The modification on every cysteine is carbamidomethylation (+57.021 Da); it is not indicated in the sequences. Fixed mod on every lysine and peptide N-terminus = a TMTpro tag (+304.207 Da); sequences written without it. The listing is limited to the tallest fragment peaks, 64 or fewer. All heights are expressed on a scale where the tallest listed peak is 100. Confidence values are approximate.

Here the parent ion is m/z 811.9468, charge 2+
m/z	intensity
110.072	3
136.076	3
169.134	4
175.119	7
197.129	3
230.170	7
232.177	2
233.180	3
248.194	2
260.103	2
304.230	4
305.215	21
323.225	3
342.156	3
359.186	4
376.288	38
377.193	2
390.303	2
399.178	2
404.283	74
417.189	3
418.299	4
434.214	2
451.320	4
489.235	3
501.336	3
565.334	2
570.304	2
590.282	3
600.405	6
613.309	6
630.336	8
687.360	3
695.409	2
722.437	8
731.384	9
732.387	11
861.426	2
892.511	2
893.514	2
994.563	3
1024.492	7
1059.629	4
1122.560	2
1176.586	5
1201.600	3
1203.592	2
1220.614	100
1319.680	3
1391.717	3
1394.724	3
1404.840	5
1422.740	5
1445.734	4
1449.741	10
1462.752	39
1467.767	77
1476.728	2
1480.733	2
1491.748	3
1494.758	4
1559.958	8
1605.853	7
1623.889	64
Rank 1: VPVYETPVGW[Oxidation]R
Probability correct: 0.90
Other possibilities: none
Modifications: oxidation on W10
Explained intensity: 30%
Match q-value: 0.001
Measured neutral mass: 1621.879 Da
Residues whose order the peaks leave open: Y4-E5, P7-V8
Interpreted peaks: 136.076 immonium Y, 175.119 y1, 305.215 cleaved tag, 376.288 a1, 377.193 y2, 404.283 b1, 417.189 y3-NH3, 434.214 y3, 489.235 internal-PVYE, 501.336 b2, 590.282 internal-PVYET, 600.405 b3, 613.309 y5-NH3, 630.336 y5, 731.384 y6, 892.511 b5, 1122.560 y9, 1201.600 y10-H2O

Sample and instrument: Origin (species): Python bivittatus. Sample conditions: material: heart ventricle tissue; mixed: pooled feeding timepoints (TMT multiplex). Proteins were subjected to digestion with trypsin. Recorded on Q Exactive HF-X. Fragment m/z values are singly charged equivalents where a charge could be assigned, and as recorded otherwise.